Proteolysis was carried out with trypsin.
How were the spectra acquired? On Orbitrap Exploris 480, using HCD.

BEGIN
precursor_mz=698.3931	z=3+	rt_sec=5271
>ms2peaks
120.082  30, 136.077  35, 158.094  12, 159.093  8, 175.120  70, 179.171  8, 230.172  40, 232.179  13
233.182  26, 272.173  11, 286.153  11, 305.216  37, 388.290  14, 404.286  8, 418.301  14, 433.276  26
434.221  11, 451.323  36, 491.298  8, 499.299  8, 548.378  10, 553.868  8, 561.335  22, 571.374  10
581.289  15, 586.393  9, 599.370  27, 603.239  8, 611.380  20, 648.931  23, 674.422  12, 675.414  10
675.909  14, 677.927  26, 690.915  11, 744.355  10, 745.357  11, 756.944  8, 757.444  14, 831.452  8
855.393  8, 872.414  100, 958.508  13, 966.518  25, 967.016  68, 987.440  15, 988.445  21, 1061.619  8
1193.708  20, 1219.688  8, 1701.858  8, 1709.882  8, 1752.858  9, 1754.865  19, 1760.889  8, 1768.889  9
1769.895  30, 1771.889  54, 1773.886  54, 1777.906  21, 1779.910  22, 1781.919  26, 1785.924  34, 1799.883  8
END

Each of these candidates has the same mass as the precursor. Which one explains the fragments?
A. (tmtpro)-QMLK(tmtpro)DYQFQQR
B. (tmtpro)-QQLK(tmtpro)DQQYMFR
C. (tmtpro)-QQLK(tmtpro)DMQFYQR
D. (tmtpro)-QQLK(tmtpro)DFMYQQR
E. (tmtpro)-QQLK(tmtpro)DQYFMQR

Option E. b and y ions that find a matching peak: 2 for A, 10 for B, 8 for C, 8 for D and 13 for E.

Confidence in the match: 0.99
Labelled peaks: 120.08: Imm-F, 136.08: Imm-Y, 158.09: y(1)-NH3+, 175.12: y(1)+, 286.15: y(2)-NH3+, 305.22: tag ion, 433.28: b(1)+, 434.22: y(3)+, 553.87: b(4)++, 561.34: b(2)+, 581.29: y(4)+, 611.38: b(5)++, 674.42: b(3)+, 675.41: b(6)++, 744.36: y(5)+, 756.94: b(7)++, 757.44: b(7)++ iso1, 855.39: y(6)-NH3+, 872.41: y(6)+, 987.44: y(7)+